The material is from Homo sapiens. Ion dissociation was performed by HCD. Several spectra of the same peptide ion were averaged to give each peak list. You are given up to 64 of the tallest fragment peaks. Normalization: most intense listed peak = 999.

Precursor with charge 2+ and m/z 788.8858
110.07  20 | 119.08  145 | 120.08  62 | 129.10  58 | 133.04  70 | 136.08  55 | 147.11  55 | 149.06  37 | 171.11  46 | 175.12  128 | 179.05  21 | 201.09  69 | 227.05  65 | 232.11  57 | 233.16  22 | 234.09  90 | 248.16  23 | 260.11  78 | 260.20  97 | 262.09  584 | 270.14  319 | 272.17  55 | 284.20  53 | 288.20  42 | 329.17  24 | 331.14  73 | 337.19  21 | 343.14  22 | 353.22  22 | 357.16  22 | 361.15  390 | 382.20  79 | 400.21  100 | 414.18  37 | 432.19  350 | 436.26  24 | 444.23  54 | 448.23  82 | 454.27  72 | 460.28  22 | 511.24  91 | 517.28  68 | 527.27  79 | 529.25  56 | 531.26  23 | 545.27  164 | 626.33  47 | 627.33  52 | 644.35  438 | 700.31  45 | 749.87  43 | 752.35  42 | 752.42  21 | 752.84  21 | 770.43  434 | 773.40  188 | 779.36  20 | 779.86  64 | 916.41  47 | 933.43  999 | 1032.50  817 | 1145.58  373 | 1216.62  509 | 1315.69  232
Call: TC(+57.02)VALVC(+57.02)EPVC(+57.02)LR
Probability correct: 0.99
Runners-up: none close
Calculated monoisotopic mass: 1575.7571 Da; Matched intensity: 55%; Backbone bonds with an ion: 8 of 12; Protein: Keratin-associated protein 16-1 (KRTAP16-1, A8MUX0); Organism: Homo sapiens; Stretches of unproven order: T1-C2, V6-C7, E8-V10
Interpreted peaks:
ion	m/z
y8	1032.50
b2	262.09
y10	1216.62
b3	361.15
y9	1145.58
b4	432.19
y11	1315.69
y6	773.40
b5	545.27
y1	175.12
a2	234.09
y3	448.23
b5-H2O	527.27
int(C(+57.02)V)	260.11
int(C(+57.02)VA)	331.14
immonium C(cam)	133.04
a5	517.28
int(C(+57.02)V-CO)	232.11
int(C(+57.02)VAL)	444.23
int(VAL)	284.20
y5-NH3	627.33
b6-H2O	626.33
int(VA)	171.11
y2	288.20
b4-H2O	414.18
int(PVC(+57.02))	357.16
b3-H2O	343.14